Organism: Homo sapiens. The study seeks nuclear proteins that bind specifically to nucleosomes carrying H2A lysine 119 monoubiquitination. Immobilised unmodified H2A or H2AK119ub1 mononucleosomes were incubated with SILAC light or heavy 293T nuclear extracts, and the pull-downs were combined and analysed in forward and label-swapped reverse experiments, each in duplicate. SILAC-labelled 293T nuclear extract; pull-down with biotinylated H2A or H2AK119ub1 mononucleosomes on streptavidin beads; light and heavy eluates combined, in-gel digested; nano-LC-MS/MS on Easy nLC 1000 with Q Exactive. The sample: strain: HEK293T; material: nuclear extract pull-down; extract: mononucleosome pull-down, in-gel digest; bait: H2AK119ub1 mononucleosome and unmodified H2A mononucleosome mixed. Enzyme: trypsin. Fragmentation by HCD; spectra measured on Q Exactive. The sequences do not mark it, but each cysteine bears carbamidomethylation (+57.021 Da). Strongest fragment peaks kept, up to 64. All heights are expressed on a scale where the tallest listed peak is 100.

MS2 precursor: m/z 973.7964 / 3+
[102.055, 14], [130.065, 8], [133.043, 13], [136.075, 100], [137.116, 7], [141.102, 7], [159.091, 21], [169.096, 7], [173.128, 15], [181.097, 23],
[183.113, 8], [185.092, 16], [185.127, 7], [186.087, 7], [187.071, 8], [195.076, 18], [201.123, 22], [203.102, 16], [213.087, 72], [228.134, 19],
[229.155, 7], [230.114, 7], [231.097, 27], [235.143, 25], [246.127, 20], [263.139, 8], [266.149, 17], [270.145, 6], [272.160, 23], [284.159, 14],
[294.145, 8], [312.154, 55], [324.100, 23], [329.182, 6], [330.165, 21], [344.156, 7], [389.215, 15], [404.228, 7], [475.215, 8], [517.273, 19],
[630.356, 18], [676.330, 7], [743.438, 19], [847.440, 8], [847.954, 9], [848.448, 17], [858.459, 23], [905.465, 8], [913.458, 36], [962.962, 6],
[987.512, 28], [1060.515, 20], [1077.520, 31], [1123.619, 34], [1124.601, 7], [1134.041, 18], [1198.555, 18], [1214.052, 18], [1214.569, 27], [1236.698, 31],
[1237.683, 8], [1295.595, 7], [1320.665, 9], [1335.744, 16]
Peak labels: 185.13 is y1+ | 389.22 is y3+ | 517.27 is y4+ | 630.36 is y5+ | 743.44 is y6+ | 858.46 is y7+ | 987.51 is y8+ | 1123.62 is y9+ | 1236.70 is y10+ | 847.95 is y14++ | 905.47 is y15++ | 1077.52 is y18++ | 1134.04 is y19++ | 1295.60 is y21++ | 231.10 is b2+ | 330.17 is b3+ | 213.09 is b2-H2O+ | 312.15 is b3-H2O+ | 475.22 is b4-H2O+ | 102.06 is a1+ | 203.10 is a2+ | 173.13 is TV-CO internal | 183.11 is TV-H2O internal | 186.09 is QG internal | 201.12 is TV internal | 228.13 is LN internal | 235.14 is VY-CO internal | 263.14 is VY internal | 324.10 is YC internal | 133.04 is C(cam) immonium | 136.08 is Y immonium | 848.45 is y14++ M+1
Peptide call: ETVYCLNDDDETEVLK[+8.0142]EDIIQGFR[+10.0083] - confident
Formula: C112[13C]12H193N25[15N]6O47S
Calculated mass: 2918.3611 Da
Error: +2.2 ppm
Bonds covered: 15 of 23
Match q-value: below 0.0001
From protein: X-ray repair cross-complementing protein 5 (XRCC5, P13010)
Measured neutral mass: 2918.367 Da
Stretches of unproven order: E1-T2, Y4-C5, N7-D9, E11-V14, G22-F23